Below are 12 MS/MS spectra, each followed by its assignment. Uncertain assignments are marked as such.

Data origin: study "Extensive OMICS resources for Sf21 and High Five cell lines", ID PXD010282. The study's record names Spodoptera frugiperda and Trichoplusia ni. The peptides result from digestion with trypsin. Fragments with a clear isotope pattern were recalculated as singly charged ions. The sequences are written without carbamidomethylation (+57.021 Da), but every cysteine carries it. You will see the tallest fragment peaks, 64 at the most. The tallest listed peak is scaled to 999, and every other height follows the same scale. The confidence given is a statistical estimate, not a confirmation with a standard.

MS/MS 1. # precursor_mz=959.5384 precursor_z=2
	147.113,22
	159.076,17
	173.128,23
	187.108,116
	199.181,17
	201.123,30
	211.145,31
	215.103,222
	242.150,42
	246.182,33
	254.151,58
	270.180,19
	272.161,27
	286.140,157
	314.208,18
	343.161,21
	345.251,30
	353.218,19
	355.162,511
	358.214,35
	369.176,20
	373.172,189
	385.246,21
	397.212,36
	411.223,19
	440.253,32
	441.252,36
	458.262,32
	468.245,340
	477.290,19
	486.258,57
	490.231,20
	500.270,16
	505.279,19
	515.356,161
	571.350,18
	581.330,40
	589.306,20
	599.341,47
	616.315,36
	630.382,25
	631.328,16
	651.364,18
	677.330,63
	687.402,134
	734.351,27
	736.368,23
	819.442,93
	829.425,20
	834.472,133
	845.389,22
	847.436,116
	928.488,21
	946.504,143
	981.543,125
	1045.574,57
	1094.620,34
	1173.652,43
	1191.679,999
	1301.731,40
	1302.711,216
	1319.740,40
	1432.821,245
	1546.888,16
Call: DVASILQPLFFGDGLVVK
Est. probability: 0.99
Modifications: none
Precursor mass error: +0.6 ppm
Explained intensity: 83%
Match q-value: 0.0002
Fragment matches:
m/z 147.113: y1+ +K
m/z 246.182: y2+ +V
m/z 345.251: y3+ +V
m/z 515.356: y5+ +GL
m/z 630.382: y6+ +D
m/z 687.402: y7+ +G
m/z 834.472: y8+ +F
m/z 981.543: y9+ +F
m/z 1094.620: y10+ +L
m/z 1191.679: y11+ +P
m/z 1319.740: y12+ +Q
m/z 1432.821: y13+ +L
m/z 215.103: b2+ +DV
m/z 286.140: b3+ +A
m/z 373.172: b4+ +S
m/z 486.258: b5+ +I
m/z 599.341: b6+ +L
m/z 1301.731: y12-H2O+
m/z 1302.711: y12-NH3+
m/z 651.364: y12-H2O++
m/z 355.162: b4-H2O+
m/z 468.245: b5-H2O+
m/z 581.330: b6-H2O+
m/z 187.108: a2+
m/z 458.262: a5+
m/z 571.350: a6+
m/z 159.076: int AS
m/z 173.128: int SI-CO
m/z 201.123: int SI
m/z 211.145: int PL
m/z 242.150: int LQ
m/z 254.151: int ASI-H2O
m/z 270.180: int GLV
m/z 272.161: int ASI
m/z 314.208: int SIL
m/z 343.161: int GDGL
m/z 358.214: int PLF
m/z 385.246: int ASIL
m/z 505.279: int PLFF
m/z 677.330: int PLFFGD

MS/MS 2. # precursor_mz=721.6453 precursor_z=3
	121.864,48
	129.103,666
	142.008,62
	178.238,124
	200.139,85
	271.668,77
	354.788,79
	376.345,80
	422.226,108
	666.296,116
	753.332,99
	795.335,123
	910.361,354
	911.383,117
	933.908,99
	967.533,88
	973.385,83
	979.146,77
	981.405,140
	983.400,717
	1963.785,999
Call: KAPPKEDADDDADEEDTSSK
Est. probability: 0.90
Modifications: none
Precursor mass error: +0.3 ppm
Explained intensity: 62%
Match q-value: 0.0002
Protein's organism: Trichoplusia ni
Fragment matches:
m/z 422.226: y4+
m/z 666.296: y6+ +ED
m/z 795.335: y7+ +E
m/z 910.361: y8+ +D
m/z 981.405: y9+ +A
m/z 1963.785: y18+
m/z 200.139: b2+ +KA
m/z 129.103: y1-H2O+
m/z 973.385: y18-H2O++

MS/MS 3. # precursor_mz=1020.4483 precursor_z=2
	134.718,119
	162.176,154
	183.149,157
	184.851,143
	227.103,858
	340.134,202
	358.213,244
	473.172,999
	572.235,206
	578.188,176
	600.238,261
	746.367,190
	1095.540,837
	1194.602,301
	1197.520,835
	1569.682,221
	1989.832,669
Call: (pyro)-QDFPEMDVSYVNENEIK
Est. probability: 0.90
Modifications: cyclisation to pyroglutamate on the N-terminus
Precursor mass error: -0.5 ppm
Explained intensity: 46%
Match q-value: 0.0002
Protein's organism: Trichoplusia ni
Fragment matches:
m/z 746.367: y6+
m/z 1095.540: y9+ +SYV
m/z 1194.602: y10+ +V
m/z 1569.682: y13+ +EMD
m/z 600.238: b5+
m/z 572.235: a5+
m/z 473.172: int PEMD

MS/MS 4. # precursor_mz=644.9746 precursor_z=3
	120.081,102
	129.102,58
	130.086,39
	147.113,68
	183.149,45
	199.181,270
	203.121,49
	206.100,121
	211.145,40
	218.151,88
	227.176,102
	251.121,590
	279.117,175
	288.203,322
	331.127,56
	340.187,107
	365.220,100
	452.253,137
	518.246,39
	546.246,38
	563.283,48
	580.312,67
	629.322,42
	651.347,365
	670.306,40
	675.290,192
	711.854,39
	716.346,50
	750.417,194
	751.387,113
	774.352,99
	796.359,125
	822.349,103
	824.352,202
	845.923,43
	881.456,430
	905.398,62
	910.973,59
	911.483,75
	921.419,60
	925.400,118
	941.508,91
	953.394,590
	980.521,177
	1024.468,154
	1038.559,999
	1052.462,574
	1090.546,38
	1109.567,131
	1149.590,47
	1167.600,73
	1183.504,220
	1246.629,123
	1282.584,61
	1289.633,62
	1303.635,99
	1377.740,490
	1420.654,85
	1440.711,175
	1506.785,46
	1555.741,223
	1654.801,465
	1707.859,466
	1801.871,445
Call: MFVDHGHEVMVAQSFAK
Est. probability: 0.99
Modifications: none
Precursor mass error: -0.1 ppm
Explained intensity: 59%
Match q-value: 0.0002
Protein's organism: Trichoplusia ni
Fragment matches:
m/z 147.113: y1+ +K
m/z 218.151: y2+ +A
m/z 365.220: y3+ +F
m/z 452.253: y4+ +S
m/z 580.312: y5+ +Q
m/z 651.347: y6+ +A
m/z 750.417: y7+ +V
m/z 881.456: y8+ +M
m/z 980.521: y9+ +V
m/z 1109.567: y10+ +E
m/z 1246.629: y11+ +H
m/z 1303.635: y12+ +G
m/z 1440.711: y13+ +H
m/z 1555.741: y14+ +D
m/z 1654.801: y15+ +V
m/z 1801.871: y16+ +F
m/z 279.117: b2+ +MF
m/z 824.352: b7+
m/z 953.394: b8+ +E
m/z 1052.462: b9+ +V
m/z 1183.504: b10+ +M
m/z 1282.584: b11+ +V
m/z 129.102: y1-H2O+
m/z 130.086: y1-NH3+
m/z 563.283: y5-NH3+
m/z 711.854: y13-H2O++
m/z 251.121: a2+
m/z 796.359: a7+
m/z 925.400: a8+
m/z 1024.468: a9+
m/z 120.081: imm(F)

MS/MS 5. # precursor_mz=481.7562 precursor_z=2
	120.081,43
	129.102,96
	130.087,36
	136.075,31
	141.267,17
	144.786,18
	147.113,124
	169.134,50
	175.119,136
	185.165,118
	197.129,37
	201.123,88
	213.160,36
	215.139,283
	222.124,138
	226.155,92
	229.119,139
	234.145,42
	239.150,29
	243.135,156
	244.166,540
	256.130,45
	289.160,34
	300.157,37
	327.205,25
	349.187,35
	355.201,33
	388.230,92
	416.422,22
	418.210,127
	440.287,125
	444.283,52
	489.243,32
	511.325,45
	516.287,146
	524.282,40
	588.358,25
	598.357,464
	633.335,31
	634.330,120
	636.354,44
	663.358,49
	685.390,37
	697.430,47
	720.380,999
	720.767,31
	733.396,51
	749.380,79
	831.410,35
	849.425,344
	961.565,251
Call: IEGFQVNR
Est. probability: 0.99
Modifications: none
Precursor mass error: -0.3 ppm
Explained intensity: 42%
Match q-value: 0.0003
Fragment matches:
m/z 175.119: y1+ +R
m/z 289.160: y2+ +N
m/z 388.230: y3+ +V
m/z 516.287: y4+ +Q
m/z 663.358: y5+ +F
m/z 720.380: y6+ +G
m/z 849.425: y7+ +E
m/z 243.135: b2+ +IE
m/z 300.157: b3+ +G
m/z 831.410: y7-H2O+
m/z 215.139: a2+
m/z 489.243: int FQVN
m/z 120.081: imm(F)

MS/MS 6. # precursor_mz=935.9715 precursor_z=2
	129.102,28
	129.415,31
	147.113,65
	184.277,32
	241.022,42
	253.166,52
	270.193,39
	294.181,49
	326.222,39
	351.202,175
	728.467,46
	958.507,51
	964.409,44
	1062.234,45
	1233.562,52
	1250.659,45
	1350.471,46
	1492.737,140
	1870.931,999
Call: LRPGEFEQFESTVGFK
Est. probability: 0.90
Modifications: none
Precursor mass error: +1.2 ppm
Explained intensity: 70%
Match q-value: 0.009
Fragment matches:
m/z 147.113: y1+ +K
m/z 294.181: y2+ +F
m/z 351.202: y3+ +G
m/z 270.193: b2+ +LR
m/z 129.102: y1-H2O+
m/z 253.166: b2-NH3+
m/z 1870.931: precursor+

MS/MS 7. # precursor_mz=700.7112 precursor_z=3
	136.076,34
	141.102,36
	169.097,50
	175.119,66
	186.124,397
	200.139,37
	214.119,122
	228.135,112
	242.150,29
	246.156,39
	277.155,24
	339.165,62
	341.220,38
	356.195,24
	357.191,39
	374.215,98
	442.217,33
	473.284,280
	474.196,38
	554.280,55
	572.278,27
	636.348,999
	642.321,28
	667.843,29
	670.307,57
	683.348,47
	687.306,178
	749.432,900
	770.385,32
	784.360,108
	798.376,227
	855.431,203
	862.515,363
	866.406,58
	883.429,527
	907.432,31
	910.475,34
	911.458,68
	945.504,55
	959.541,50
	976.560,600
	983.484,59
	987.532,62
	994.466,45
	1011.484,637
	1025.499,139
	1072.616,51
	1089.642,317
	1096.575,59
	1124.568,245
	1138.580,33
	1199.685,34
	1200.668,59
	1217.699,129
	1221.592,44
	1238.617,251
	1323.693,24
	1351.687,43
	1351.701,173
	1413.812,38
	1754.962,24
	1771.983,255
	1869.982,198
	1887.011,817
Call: NVDSRDPVQLNLLYVQAR
Est. probability: 0.99
Modifications: none
Precursor mass error: -0.3 ppm
Explained intensity: 89%
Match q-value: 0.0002
Fragment matches:
m/z 175.119: y1+ +R
m/z 246.156: y2+ +A
m/z 374.215: y3+ +Q
m/z 473.284: y4+ +V
m/z 636.348: y5+ +Y
m/z 749.432: y6+ +L
m/z 862.515: y7+ +L
m/z 976.560: y8+ +N
m/z 1089.642: y9+ +L
m/z 1217.699: y10+ +Q
m/z 1413.812: y12+ +PV
m/z 1771.983: y15+ +SRD
m/z 1887.011: y16+ +D
m/z 214.119: b2+ +NV
m/z 572.278: b5+ +DSR
m/z 687.306: b6+ +D
m/z 784.360: b7+ +P
m/z 883.429: b8+ +V
m/z 442.217: b8++
m/z 1011.484: b9+ +Q
m/z 1124.568: b10+ +L
m/z 1238.617: b11+ +N
m/z 1351.701: b12+ +L
m/z 357.191: y3-NH3+
m/z 959.541: y8-NH3+
m/z 1072.616: y9-NH3+
m/z 1200.668: y10-NH3+
m/z 1754.962: y15-NH3+
m/z 1869.982: y16-NH3+
m/z 866.406: b8-NH3+
m/z 994.466: b9-NH3+
m/z 554.280: b10-NH3++
m/z 1221.592: b11-NH3+
m/z 667.843: b12-NH3++
m/z 186.124: a2+
m/z 855.431: a8+
m/z 1096.575: a10+
m/z 200.139: int VQ-CO
m/z 228.135: int VQ
m/z 242.150: int QL
m/z 277.155: int LY
m/z 341.220: int VQL
m/z 356.195: int QLN
m/z 474.196: int DSRD
m/z 136.076: imm(Y)

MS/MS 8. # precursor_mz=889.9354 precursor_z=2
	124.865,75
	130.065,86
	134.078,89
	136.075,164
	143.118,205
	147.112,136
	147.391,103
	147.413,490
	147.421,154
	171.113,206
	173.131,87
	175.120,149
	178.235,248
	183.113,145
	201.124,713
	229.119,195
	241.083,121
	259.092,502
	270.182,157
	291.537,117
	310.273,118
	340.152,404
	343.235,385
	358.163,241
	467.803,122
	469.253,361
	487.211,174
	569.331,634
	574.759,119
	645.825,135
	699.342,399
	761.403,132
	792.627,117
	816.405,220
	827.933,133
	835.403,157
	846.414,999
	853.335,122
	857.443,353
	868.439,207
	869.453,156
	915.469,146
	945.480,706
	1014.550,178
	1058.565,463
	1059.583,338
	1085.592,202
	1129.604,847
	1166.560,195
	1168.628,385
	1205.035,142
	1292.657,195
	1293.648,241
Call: EVEEYALVFTEHANK
Est. probability: 0.99
Modifications: none
Precursor mass error: +2.2 ppm
Explained intensity: 49%
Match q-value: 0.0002
Fragment matches:
m/z 147.112: y1+ +K
m/z 469.253: y4+ +HAN
m/z 699.342: y6+ +TE
m/z 846.414: y7+ +F
m/z 945.480: y8+ +V
m/z 1058.565: y9+ +L
m/z 1129.604: y10+ +A
m/z 1292.657: y11+ +Y
m/z 229.119: b2+ +EV
m/z 358.163: b3+ +E
m/z 487.211: b4+ +E
m/z 816.405: y14-H2O++
m/z 340.152: b3-H2O+
m/z 201.124: a2+
m/z 241.083: int EE-H2O
m/z 259.092: int EE
m/z 136.075: imm(Y)

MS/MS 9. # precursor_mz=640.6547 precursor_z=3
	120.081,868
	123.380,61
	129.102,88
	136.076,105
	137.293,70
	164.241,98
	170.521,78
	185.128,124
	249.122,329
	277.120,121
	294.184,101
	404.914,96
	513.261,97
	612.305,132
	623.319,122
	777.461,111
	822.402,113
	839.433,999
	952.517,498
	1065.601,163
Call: FEENTAYIIGGLVDHNK
Est. probability: 0.90
Modifications: none
Precursor mass error: -0.1 ppm
Explained intensity: 78%
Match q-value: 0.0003
Fragment matches:
m/z 612.305: y5+
m/z 839.433: y8+ +GGL
m/z 952.517: y9+ +I
m/z 1065.601: y10+ +I
m/z 277.120: b2+ +FE
m/z 129.102: y1-H2O+
m/z 822.402: y8-NH3+
m/z 249.122: a2+
m/z 120.081: imm(F)
m/z 136.076: imm(Y)

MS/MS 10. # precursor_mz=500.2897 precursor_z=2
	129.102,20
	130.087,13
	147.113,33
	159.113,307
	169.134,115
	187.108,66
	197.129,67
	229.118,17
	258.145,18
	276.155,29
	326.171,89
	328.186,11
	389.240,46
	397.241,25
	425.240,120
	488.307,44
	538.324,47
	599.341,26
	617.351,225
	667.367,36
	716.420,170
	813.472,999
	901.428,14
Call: SVPVEVIEK
Est. probability: 0.99
Modifications: none
Precursor mass error: +0.0 ppm
Explained intensity: 98%
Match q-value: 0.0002
Protein's organism: Trichoplusia ni
Fragment matches:
m/z 147.113: y1+ +K
m/z 276.155: y2+ +E
m/z 389.240: y3+ +I
m/z 488.307: y4+ +V
m/z 617.351: y5+ +E
m/z 716.420: y6+ +V
m/z 813.472: y7+ +P
m/z 187.108: b2+ +SV
m/z 129.102: y1-H2O+
m/z 130.087: y1-NH3+
m/z 258.145: y2-H2O+
m/z 599.341: y5-H2O+
m/z 159.113: a2+
m/z 169.134: int VP-CO
m/z 197.129: int VP
m/z 229.118: int VE
m/z 326.171: int PVE
m/z 328.186: int VEV
m/z 425.240: int VPVE
m/z 538.324: int PVEVI
m/z 667.367: int PVEVIE

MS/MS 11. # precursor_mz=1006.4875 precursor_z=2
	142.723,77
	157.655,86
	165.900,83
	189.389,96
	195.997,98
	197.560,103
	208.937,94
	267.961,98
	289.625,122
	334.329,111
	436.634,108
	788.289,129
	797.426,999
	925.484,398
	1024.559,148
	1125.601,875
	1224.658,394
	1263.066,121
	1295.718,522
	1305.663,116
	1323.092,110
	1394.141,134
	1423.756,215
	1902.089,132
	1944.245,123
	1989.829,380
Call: DDSDGVQAVTVQPGGEGRPK
Est. probability: 0.90
Modifications: none
Precursor mass error: -0.1 ppm
Explained intensity: 60%
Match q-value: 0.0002
Fragment matches:
m/z 797.426: y8+
m/z 925.484: y9+ +Q
m/z 1024.559: y10+ +V
m/z 1125.601: y11+ +T
m/z 1224.658: y12+ +V
m/z 1295.718: y13+ +A
m/z 1423.756: y14+ +Q

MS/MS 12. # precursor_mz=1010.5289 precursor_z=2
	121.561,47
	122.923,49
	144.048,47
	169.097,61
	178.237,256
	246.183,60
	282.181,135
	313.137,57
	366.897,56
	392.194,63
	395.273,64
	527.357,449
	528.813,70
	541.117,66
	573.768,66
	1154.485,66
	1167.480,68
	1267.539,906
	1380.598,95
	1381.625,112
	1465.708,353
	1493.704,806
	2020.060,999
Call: AFGDRFSGGNEEILPALVK
Est. probability: 0.60
Also possible: none of these, probability 0.40
Fragment matches:
m/z 246.183: y2+ +VK
m/z 527.357: y5+ +PAL
m/z 1267.539: b12+
m/z 1493.704: b14+ +IL
m/z 1465.708: a14+
m/z 2020.060: precursor+
m/z 169.097: int PA
m/z 282.181: int LPA